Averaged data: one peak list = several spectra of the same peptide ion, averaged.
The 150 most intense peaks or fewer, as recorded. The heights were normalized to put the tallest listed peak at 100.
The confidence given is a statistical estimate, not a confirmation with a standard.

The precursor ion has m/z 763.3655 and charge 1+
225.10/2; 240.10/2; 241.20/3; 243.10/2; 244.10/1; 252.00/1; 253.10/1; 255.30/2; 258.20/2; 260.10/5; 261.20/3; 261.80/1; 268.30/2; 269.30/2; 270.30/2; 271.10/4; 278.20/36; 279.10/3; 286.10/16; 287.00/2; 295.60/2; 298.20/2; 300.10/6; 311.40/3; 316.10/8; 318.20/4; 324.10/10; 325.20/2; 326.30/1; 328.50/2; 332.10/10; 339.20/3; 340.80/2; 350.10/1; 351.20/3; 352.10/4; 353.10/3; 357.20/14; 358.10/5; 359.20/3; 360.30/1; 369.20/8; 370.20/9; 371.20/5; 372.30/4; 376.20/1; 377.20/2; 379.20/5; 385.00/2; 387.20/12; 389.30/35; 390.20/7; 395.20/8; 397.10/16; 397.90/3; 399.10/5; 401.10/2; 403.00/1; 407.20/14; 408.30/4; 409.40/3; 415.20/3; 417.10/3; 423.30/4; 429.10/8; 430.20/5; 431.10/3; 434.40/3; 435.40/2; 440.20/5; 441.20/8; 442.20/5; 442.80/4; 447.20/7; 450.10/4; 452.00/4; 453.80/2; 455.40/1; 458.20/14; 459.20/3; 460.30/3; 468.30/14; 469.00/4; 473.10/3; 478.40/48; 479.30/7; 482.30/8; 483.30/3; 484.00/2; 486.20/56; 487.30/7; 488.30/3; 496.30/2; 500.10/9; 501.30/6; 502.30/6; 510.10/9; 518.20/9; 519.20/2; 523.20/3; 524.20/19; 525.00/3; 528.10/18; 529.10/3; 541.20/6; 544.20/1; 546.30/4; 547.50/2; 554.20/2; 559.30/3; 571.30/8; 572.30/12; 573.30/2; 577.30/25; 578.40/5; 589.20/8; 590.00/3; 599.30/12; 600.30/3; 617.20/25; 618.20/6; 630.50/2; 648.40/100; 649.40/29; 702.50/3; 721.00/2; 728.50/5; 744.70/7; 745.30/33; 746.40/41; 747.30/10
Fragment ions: y6 648.40 | b5 486.20 | y4 478.40 | y2 278.20 | precursor-H2O 745.30 | y6 isotope 649.40 | y5 577.30 | b6 617.20 | b3 286.10 | b5-H2O 468.30 | a5 458.20 | b4 357.20 | y3 407.20 | b6-H2O 599.30 | y4 isotope 479.30 | b5 isotope 487.30 | b6 isotope 618.20 | y5 isotope 578.40 | b4 isotope 358.10 | y3 isotope 408.30 | b6-H2O isotope 600.30
Suggested sequence: DAVAEMK (0.99)
PTMs: none
Chemical formula: C31H54N8O12S
Explained intensity: 46%
Organism: Escherichia coli
Order not fixed by the main ion series: none

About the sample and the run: The sample is from Escherichia coli. Fragmentation | CID. Fragment tolerance: 0.5 m/z.